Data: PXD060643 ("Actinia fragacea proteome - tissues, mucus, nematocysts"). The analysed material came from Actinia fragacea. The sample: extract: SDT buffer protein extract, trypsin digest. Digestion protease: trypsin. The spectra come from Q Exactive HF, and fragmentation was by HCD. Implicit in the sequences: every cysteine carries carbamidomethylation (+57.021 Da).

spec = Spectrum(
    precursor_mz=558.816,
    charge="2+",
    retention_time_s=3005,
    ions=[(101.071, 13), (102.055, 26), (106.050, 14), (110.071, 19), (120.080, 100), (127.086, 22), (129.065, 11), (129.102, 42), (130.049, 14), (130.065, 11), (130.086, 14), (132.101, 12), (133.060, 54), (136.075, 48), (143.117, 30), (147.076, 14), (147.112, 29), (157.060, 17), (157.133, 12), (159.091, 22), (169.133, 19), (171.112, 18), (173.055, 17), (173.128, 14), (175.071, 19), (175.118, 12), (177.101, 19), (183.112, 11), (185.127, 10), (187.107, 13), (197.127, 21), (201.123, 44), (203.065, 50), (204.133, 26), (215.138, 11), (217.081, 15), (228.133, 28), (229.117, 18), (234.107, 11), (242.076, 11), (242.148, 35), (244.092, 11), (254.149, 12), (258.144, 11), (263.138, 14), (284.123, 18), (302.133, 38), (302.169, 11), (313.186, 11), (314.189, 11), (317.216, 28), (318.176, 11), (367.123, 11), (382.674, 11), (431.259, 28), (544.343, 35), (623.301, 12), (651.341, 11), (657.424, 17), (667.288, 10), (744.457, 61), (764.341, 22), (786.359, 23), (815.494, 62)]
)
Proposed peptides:
1) SDVASIINLGK (prob. 0.99)
Share of listed intensity explained: 34%
Protein match: Carboxypeptidase B-like (LOC116306475, A0A6P8IYZ4)
Position in protein: 134-144
Neutral mass: 1115.617 Da
Specificity: one end was not made by the enzyme
Residues the ladder does not order: S1-D2
Fragment assignments:
y1-18 129.10
y1-17 130.09
y1 147.11
a2 175.07
y2-17 187.11
b2 203.07
y2 204.13
int(VAS) 258.14
b3-18 284.12
b3 302.13
y3 317.22
y4 431.26
y5 544.34
y6 657.42
y7 744.46
y8 815.49